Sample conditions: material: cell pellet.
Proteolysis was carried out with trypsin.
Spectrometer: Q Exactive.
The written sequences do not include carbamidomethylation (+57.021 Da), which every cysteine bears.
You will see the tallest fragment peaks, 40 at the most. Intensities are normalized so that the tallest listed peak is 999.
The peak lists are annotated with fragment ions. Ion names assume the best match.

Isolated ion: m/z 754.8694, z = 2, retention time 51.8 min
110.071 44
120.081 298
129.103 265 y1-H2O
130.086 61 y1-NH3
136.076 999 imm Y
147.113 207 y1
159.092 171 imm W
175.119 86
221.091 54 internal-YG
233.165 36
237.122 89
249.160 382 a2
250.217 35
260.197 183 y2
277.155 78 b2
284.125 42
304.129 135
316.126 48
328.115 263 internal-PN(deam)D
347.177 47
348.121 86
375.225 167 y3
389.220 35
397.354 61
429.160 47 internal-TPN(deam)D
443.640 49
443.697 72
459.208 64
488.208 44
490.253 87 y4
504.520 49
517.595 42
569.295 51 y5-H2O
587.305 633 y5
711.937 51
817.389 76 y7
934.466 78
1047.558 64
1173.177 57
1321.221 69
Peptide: IYGTAWETPN(deam)DLK (secure)
Modifications: deamidation on N10
Elemental formula: C69H101N15O23
Bonds covered: 7 of 12
Order taken from the database: I1-Y2, G3-W6, E7-T8